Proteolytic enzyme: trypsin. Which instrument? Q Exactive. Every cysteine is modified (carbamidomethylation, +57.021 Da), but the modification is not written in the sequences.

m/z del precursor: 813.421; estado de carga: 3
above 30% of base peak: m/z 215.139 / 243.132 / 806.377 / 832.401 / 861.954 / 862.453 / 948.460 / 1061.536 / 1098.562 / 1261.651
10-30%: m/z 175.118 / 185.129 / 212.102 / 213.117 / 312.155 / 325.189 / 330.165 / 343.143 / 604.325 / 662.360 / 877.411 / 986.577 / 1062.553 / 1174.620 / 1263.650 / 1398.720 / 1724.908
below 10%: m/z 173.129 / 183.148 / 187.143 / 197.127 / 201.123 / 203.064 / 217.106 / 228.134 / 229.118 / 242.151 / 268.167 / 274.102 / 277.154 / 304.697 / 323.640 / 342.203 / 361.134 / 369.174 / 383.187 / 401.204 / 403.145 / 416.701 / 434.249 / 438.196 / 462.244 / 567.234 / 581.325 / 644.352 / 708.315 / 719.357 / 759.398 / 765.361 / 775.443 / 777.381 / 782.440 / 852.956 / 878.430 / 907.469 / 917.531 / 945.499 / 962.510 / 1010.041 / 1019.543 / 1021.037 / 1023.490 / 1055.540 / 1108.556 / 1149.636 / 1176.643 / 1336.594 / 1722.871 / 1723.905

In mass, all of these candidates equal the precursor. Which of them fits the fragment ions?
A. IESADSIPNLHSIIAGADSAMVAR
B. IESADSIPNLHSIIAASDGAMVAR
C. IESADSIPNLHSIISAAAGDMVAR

B, namely IESADSIPNLHSIIAASDGAMVAR.

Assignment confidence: 90%
Labelled peaks: 175.118: y(1), 604.325: y(6), 719.357: y(7), 806.377: y(8), 877.411: y(9), 948.460: y(10), 1061.536: y(11), 1174.620: y(12), 1261.651: y(13), 1398.720: y(14), 1722.871: y(17), 861.954: y(17)++, 1019.543: y(20)++, 1098.562: y(22)++, 243.132: b(2), 330.165: b(3), 401.204: b(4), 852.956: y(17)-H2O++, 312.155: b(3)-H2O, 383.187: b(4)-H2O, 1023.490: b(10)-NH3, 215.139: a(2), 173.129: int(SI-CO), 185.129: int(IA), 201.123: int(SI), 203.064: int(DS), 212.102: int(PN), 228.134: int(NL), 274.102: int(SAD), 325.189: int(IPN), 361.134: int(SADS), 403.145: int(ESAD), 462.244: int(PNLH), 662.360: int(PNLHSI), 862.453: y(17)++ M+1